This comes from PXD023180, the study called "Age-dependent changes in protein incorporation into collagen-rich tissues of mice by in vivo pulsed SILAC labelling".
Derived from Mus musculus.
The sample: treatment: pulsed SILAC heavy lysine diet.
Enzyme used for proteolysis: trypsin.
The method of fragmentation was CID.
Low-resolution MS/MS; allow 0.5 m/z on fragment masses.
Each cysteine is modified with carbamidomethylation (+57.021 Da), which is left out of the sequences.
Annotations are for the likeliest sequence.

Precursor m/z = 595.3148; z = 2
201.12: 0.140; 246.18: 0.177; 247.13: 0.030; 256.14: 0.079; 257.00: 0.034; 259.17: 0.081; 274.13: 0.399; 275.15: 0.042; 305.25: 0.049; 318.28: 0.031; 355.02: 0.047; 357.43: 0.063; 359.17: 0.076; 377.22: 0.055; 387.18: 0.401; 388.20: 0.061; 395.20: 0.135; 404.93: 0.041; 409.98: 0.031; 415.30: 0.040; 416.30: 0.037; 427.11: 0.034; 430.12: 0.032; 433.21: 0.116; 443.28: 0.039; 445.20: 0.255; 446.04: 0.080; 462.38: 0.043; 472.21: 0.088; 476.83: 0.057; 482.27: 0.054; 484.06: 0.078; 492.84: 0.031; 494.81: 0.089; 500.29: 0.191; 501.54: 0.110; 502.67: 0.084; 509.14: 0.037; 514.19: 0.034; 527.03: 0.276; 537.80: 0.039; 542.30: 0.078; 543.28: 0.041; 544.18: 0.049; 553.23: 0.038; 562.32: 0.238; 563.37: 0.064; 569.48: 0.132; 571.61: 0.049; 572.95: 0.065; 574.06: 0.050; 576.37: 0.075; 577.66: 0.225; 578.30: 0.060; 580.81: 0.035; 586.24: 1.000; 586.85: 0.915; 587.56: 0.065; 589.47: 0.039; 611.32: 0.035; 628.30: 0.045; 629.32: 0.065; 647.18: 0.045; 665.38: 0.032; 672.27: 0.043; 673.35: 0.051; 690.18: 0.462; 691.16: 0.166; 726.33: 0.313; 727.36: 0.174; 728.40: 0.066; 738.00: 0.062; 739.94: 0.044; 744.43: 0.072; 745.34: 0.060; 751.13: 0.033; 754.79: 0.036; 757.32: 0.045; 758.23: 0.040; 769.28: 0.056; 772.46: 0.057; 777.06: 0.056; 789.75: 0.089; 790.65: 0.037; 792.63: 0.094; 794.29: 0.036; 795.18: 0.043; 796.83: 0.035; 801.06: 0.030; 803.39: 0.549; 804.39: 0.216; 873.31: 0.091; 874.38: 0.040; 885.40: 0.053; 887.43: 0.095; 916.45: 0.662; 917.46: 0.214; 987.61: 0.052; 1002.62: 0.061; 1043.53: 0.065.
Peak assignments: [(305.25, "y3 +GTK"), (433.21, "y4 +Q"), (562.32, "y5 +E"), (690.18, "y6 +Q"), (803.39, "y7 +L"), (916.45, "y8 +L"), (987.61, "y9 +A"), (274.13, "b2 +W[Oxidation]A"), (387.18, "b3 +L"), (500.29, "b4 +L"), (628.30, "b5 +Q"), (757.32, "b6 +E"), (885.40, "b7 +Q"), (1043.53, "b9 +GT"), (672.27, "y6-H2O"), (256.14, "b2-H2O"), (482.27, "b4-H2O"), (611.32, "b5-NH3"), (246.18, "a2"), (359.17, "a3"), (472.21, "a4"), (586.24, "parent-H2O^2"), (388.20, "b3 13C"), (563.37, "y5 13C"), (691.16, "y6 13C"), (804.39, "y7 13C"), (917.46, "y8 13C")]
Proposed peptide: W[Oxidation]ALLQEQGTK (75%); or none of these (25%)
Precursor neutral mass: 1188.615 Da